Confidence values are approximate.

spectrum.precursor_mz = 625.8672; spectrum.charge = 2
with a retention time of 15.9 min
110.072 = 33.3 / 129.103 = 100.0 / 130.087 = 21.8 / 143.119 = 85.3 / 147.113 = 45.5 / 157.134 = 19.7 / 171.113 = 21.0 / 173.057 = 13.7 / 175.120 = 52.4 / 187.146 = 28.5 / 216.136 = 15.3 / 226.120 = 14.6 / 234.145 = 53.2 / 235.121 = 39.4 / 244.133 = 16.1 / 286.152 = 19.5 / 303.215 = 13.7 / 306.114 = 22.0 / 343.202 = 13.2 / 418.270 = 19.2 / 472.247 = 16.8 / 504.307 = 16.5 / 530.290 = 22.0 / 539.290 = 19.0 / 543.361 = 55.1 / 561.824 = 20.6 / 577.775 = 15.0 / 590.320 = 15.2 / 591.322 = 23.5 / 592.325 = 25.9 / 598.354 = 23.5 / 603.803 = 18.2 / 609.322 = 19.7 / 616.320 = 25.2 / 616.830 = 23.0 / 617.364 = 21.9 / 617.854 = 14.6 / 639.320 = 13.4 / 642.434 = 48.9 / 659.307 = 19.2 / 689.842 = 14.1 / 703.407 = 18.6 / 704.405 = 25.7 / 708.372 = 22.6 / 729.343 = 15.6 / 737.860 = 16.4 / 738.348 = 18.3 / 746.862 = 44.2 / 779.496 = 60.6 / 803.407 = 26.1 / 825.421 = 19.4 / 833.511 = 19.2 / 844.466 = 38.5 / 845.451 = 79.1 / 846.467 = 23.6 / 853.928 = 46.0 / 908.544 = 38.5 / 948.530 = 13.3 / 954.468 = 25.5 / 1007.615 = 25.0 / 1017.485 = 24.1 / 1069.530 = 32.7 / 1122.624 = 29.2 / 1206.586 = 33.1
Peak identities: 175.120 is y(1), 543.361 is y(5), 642.434 is y(6), 779.496 is y(7), 908.544 is y(8), 1007.615 is y(9), 504.307 is y(9)²⁺, 1122.624 is y(10), 561.824 is y(10)²⁺, 244.133 is b(2), 343.202 is b(3), 472.247 is b(4), 708.372 is b(6), 226.120 is b(2)-H2O, 530.290 is b(10)-NH3²⁺, 216.136 is a(2), 617.364 is precursor-NH3²⁺, 110.072 is imm(H)
Top candidate: KDVEHVALLAR (very strong, 99%)
Elemental formula: C55H95N17O16
Precursor mass error: +4.5 ppm
Cleavages seen: 7 of 10
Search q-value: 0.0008

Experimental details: Taxonomy: Desulfofundulus sp. TPOSR. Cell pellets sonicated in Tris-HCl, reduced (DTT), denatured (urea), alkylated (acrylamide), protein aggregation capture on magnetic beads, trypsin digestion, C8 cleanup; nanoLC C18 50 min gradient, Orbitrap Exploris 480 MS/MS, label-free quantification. Sample conditions: strain: TPOSR (DSM 110707); genome: GCF_011393055.1; material: cells; treatment: lactate (20 mM) as electron donor; time: mid-exponential phase. Proteins were subjected to digestion with trypsin. Acquisition: HCD on Orbitrap Exploris 480.